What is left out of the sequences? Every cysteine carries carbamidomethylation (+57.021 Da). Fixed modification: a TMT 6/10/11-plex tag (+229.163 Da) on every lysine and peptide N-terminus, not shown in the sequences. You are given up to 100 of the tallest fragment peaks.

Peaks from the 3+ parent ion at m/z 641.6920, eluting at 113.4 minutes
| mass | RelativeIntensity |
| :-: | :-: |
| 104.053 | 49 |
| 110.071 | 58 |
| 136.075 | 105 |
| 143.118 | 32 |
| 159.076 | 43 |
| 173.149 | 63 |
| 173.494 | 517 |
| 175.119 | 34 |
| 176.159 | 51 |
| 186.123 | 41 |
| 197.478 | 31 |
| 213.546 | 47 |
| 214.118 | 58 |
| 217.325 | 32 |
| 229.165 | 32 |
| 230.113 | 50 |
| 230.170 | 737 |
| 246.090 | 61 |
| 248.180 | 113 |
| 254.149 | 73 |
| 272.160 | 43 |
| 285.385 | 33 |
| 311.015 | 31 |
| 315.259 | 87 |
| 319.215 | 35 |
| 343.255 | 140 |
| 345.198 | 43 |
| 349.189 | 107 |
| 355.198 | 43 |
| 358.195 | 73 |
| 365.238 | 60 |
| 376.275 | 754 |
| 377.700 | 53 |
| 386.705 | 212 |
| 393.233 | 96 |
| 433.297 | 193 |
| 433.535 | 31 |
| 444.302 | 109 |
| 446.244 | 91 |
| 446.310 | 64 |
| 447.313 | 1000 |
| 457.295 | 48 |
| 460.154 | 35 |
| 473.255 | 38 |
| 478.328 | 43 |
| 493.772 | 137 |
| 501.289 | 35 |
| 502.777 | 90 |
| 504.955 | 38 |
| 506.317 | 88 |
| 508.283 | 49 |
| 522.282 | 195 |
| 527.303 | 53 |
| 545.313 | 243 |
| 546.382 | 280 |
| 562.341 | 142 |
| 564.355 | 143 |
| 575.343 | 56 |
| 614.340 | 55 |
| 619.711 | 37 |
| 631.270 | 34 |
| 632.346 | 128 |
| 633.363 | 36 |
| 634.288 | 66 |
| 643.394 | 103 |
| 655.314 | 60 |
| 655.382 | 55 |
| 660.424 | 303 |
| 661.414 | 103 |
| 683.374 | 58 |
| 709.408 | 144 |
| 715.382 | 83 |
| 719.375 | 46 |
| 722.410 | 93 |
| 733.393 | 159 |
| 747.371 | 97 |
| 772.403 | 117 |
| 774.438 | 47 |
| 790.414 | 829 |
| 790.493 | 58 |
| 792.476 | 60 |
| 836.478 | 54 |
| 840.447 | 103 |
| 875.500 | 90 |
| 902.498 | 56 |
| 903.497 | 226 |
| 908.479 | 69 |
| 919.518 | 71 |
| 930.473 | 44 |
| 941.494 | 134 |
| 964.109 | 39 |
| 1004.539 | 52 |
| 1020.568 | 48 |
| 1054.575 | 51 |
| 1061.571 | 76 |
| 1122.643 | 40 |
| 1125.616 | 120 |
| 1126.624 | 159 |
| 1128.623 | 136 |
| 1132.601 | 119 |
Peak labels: y1 = 376.275 | y2 = 447.313 | y3 = 546.382 | y4 = 660.424 | y7 = 919.518 | y8 = 1020.568 | b1 = 345.198 | b2 = 446.244 | b3 = 545.313 | b4 = 632.346 | b5 = 733.393 | b6 = 790.414 | b7 = 903.497 | b8 = 1004.539 | b9 = 1061.571 | b10 = 1132.601 | y4-NH3 = 643.394 | y5-NH3 = 774.438 | y7-NH3 = 902.498 | b3-H2O = 527.303 | b4-H2O = 614.340 | b5-H2O = 715.382 | b6-H2O = 772.403 | a7 = 875.500 | int(TG) = 159.076 | int(NV-CO) = 186.123 | int(NV) = 214.118 | int(TGA) = 230.113 | int(MN) = 246.090 | int(TGL-H2O) = 254.149 | int(TGL) = 272.160 | imm M = 104.053 | intact tag = 230.170
Peptide matches:
#1 DTVSTGLTGAMNVAK	very high
PTMs: only the fixed ones; Molecular formula: C76[13C]8H145N19[15N]2O27S; Bond coverage: 14 of 14; Precursor neutral mass: 1922.054 Da

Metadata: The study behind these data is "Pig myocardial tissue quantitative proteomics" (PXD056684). Derived from Sus scrofa domesticus. Sample details: strain: Large White; material: myocardial tissue. The protease here was trypsin. The measurements used Orbitrap Fusion as the mass spectrometer and HCD for fragmentation.